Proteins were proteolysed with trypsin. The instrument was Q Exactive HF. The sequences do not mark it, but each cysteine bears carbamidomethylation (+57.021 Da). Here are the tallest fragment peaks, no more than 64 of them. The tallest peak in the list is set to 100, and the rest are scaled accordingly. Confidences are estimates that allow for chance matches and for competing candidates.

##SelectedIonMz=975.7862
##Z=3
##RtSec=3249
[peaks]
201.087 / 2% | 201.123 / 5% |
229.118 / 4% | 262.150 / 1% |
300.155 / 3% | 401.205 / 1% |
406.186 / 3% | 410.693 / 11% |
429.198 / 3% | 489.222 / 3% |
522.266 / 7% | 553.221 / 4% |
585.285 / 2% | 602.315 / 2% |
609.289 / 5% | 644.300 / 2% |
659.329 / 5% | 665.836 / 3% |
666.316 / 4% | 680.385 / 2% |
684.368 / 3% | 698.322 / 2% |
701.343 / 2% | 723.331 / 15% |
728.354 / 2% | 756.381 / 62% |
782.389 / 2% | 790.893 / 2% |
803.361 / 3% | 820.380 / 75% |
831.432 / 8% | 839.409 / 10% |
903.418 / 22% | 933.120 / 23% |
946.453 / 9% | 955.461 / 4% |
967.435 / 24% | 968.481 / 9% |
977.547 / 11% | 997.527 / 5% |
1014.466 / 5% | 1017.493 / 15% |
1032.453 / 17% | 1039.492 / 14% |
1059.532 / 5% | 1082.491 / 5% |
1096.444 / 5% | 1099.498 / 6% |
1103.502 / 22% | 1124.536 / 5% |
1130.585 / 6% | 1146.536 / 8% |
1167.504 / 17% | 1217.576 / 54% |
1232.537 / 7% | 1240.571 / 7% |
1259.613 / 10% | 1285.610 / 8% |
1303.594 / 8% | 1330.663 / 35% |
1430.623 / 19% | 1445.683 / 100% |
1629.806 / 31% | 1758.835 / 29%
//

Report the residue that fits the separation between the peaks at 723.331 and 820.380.
Here the gap is 97.049, a match for proline (P) with its residue mass of 97.053.

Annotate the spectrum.
201.09 (internal AE) | 201.12 (a2) | 229.12 (b2) | 300.16 (b3) | 401.21 (a4) | 406.19 (y3) | 410.69 (y7++) | 429.20 (b4) | 489.22 (y4-CH4SO) | 553.22 (y4) | 609.29 (b11++) | 659.33 (y6-CH4SO) | 665.84 (b12++) | 723.33 (y6) | 756.38 (y7-CH4SO) | 820.38 (y7) | 903.42 (y8-CH4SO) | 967.44 (y17-NH3++) | 1032.45 (y9-CH4SO) | 1103.50 (y10-CH4SO) | 1167.50 (y10) | 1217.58 (b11) | 1232.54 (y11-CH4SO) | 1240.57 (y22-NH3++) | 1330.66 (b12) | 1445.68 (b13) | 1629.81 (b15) | 1758.84 (b16)

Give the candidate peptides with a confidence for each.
{"DIAEADFGRLELDLAEAEM[Oxidation]PGLM[Oxidation]ACR": 0.99}

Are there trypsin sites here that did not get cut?
No cut occurred after R9, so the count is 1.

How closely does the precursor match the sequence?
The m/z calculates to 975.7858, so the error is +0.5 ppm.